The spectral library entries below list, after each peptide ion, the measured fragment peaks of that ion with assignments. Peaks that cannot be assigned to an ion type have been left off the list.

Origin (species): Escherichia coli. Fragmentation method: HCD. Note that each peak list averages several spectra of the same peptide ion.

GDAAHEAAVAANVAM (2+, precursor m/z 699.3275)
mz=723.305 int=100 b8
mz=110.071 int=97 H immonium
mz=822.374 int=92 b9
mz=893.411 int=71 b10
mz=652.269 int=49 b7
mz=964.448 int=43 b11
mz=581.232 int=38 b6
mz=150.058 int=31 y1
mz=221.095 int=25 y2
mz=1078.495 int=24 b12
mz=452.188 int=24 b5
mz=244.094 int=19 b3
Assignment confidence: 99%

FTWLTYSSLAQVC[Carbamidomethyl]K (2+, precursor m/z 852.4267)
mz=159.092 int=100 W immonium
mz=1156.571 int=33 y10
mz=417.193 int=31 b3-18
mz=120.081 int=29 F immonium
mz=307.144 int=26 y2
mz=892.460 int=23 y8
mz=1055.524 int=21 y9
mz=605.309 int=19 y5
mz=272.177 int=16 int. WL-28
mz=406.214 int=15 y3
mz=136.076 int=14 Y immonium
mz=288.135 int=13 int. TW
mz=534.272 int=13 y4
mz=805.427 int=12 y7
mz=129.103 int=11 y1-18
mz=1269.658 int=11 y11
mz=221.129 int=10 a2
mz=435.204 int=10 b3
mz=147.113 int=9 y1
mz=249.124 int=9 b2
mz=300.172 int=8 int. WL
mz=517.247 int=8 y4-17
mz=231.114 int=7 b2-18
mz=718.395 int=7 y6
mz=197.129 int=7 int. LT-18
mz=215.140 int=6 int. LT
mz=130.087 int=6 y1-17
mz=516.258 int=6 y4-18
mz=201.124 int=4 int. SL
mz=530.275 int=4 b4-18
Assignment confidence: 99%